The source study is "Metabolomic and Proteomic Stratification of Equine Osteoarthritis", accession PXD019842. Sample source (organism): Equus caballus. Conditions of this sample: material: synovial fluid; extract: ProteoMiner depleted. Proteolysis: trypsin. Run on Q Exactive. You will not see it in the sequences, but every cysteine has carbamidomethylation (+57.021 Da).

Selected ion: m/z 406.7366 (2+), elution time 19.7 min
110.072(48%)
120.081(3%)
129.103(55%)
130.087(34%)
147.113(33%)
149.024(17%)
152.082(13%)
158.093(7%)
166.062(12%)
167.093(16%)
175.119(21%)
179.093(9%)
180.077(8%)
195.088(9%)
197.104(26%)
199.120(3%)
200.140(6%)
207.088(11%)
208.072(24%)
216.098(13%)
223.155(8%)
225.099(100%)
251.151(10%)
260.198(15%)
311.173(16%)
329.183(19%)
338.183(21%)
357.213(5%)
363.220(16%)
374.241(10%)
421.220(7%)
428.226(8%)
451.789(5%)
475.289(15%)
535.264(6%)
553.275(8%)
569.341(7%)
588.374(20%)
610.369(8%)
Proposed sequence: SHITNLK
Conf.: almost certain, 99%
Calculated monoisotopic mass: 811.4552 Da
Precursor error: +4.2 ppm
Bond coverage: 6 of 6
Protein: Coronin (CORO7, F7ALQ9)
Protein positions: 483-489
Protein's organism: Equus caballus
Identified fragments:
* 147.113 = y(1)
* 260.198 = y(2)
* 374.241 = y(3)
* 475.289 = y(4)
* 588.374 = y(5)
* 363.220 = y(6)++
* 225.099 = b(2)
* 338.183 = b(3)
* 553.275 = b(5)
* 129.103 = y(1)-H2O
* 130.087 = y(1)-NH3
* 357.213 = y(3)-NH3
* 207.088 = b(2)-H2O
* 421.220 = b(4)-H2O
* 535.264 = b(5)-H2O
* 197.104 = a(2)
* 216.098 = int(TN)
* 223.155 = int(HI-CO)
* 251.151 = int(HI)
* 311.173 = int(ITN-H2O)
* 329.183 = int(ITN)
* 110.072 = immonium H